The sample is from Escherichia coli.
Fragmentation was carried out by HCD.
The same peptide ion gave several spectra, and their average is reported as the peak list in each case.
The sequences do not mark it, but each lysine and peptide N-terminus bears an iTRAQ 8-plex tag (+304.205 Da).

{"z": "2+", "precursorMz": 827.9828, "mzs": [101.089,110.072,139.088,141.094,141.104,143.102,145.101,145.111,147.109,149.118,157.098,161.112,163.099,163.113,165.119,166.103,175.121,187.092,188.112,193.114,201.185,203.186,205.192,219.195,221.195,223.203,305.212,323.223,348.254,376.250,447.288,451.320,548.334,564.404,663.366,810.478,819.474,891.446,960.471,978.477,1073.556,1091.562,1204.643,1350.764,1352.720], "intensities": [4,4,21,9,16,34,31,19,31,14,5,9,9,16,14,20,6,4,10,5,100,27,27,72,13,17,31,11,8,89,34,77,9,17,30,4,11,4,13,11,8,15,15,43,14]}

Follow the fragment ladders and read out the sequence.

Converting the precursor at m/z 827.9828 (2+) to neutral mass gives 1653.951 Da.

b series | from N-terminus | start H+ (1.007):
b1 376.250: +375.243 = A with the terminal +304.21
b2 447.288: +71.038 = A
b3 548.334: +101.046 = T
b4 663.366: +115.032 = D
b 891.446: +228.080 = a mass that would fit M + P, or N + N
b 978.477: +87.031 = S
b 1091.562: +113.085 = L/I
b 1204.643: +113.081 = L/I
Interval from the last b ion to the full peptide (MH+ less H2O): 432.30 = K(+304.21)

So far the sequence reads AATD<gap 228.080>SLLK, with masses in place of the unread parts. L is written for L/I.

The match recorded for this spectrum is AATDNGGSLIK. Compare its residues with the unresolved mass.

NGG accounts for the 228.080 gap (calc. 228.086).
Calculated mass 1653.951 Da; observed 1653.951 Da.

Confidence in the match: very strong, 99%
Matched peaks: intact tag at 305.212, a_1 at 348.254, b_1 at 376.250, b_2 at 447.288, y_1 at 451.320, b_3 at 548.334, y_2 at 564.404, b_4 at 663.366, p-17^2+ at 819.474, b_7 at 891.446, b_8-18 at 960.471, b_8 at 978.477, b_9-18 at 1073.556, b_9 at 1091.562, b_10 at 1204.643